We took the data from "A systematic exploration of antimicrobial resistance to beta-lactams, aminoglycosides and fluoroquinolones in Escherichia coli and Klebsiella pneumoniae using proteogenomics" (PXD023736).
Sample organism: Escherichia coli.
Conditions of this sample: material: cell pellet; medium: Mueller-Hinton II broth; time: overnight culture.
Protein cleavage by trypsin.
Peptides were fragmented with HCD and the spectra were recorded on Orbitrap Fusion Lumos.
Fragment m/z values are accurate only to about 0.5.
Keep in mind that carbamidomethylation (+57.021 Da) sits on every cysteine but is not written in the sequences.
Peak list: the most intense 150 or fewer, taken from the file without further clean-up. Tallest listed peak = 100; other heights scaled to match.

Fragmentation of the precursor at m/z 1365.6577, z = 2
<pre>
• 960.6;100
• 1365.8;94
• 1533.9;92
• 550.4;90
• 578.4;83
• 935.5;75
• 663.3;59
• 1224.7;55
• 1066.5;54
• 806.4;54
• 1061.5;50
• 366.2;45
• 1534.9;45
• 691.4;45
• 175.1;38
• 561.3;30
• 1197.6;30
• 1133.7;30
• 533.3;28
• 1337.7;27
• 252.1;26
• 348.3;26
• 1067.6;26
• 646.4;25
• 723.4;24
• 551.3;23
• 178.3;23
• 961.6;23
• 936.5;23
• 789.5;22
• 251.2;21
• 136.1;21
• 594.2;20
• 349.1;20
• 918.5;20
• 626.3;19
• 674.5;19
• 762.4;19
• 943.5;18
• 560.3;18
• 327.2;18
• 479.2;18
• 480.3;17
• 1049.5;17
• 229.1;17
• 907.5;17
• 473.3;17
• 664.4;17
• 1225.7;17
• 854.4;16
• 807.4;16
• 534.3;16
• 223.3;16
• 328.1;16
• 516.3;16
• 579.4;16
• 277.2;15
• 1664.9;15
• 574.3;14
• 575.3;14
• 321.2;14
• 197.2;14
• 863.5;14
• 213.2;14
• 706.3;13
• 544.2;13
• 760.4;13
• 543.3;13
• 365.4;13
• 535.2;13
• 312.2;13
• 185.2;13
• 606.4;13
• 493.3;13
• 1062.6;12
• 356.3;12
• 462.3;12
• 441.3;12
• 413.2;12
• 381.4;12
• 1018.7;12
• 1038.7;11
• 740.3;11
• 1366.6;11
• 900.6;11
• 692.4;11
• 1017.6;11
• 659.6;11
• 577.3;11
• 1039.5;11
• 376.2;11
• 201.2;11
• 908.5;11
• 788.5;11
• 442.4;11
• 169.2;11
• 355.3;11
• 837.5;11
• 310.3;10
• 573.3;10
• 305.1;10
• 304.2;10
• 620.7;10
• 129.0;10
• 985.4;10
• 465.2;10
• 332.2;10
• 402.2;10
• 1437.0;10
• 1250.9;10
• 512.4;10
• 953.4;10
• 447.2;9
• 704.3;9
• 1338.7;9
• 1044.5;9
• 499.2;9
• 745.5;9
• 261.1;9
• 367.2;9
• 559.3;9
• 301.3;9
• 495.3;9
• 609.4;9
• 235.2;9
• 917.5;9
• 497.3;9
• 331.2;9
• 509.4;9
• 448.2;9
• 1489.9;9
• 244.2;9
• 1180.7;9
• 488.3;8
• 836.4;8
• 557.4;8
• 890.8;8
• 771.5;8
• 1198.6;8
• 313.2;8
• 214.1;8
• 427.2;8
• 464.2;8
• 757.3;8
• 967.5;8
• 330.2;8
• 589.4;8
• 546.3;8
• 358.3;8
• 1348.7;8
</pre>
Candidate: LVNNHLDEMMPVIYTPTVGAACER
How sure: very strong
Other contenders: none in contention
Mods: only the fixed ones | Calculated monoisotopic mass: 2729.2975 Da | Error: +1.2 ppm | Intensity explained: 51% | Bonds covered: 20 of 23 | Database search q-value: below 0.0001 | Protein: NAD-dependent malic enzyme (maeA, Q8XAS9) | Position in protein: 91-114 | Species: Escherichia coli | Order taken from the database: L1-V2, P11-V12
Ion assignments:
mz,ion
960.6,y9+
1533.9,y14+
550.4,a5+
578.4,b5+
935.5,b8+
663.3,y6+
1224.7,y11+
1066.5,b9+
806.4,b7+
1061.5,y10+
1534.9,y14+ iso1
691.4,b6+
175.1,y1+
561.3,b5-NH3+
1197.6,b10+
1337.7,y12+
1067.6,b9+ iso1
961.6,y9+ iso1
936.5,b8+ iso1
789.5,b7-NH3+
136.1,imm(Y)
918.5,b8-NH3+
762.4,y7+
943.5,y9-NH3+
560.3,b5-H2O+
327.2,b3+
1049.5,b9-NH3+
907.5,a8+
664.4,y6+ iso1
1225.7,y11+ iso1
807.4,b7+ iso1
579.4,b5+ iso1
1664.9,y15+
863.5,y8+
213.2,b2+
185.2,a2+
606.4,y5+
1062.6,y10+ iso1
441.3,b4+
692.4,b6+ iso1
788.5,b7-H2O+
310.3,b3-NH3+
304.2,y2+
447.2,y3-NH3+
1338.7,y12+ iso1
1044.5,y10-NH3+
917.5,b8-H2O+
1198.6,b10+ iso1
464.2,y3+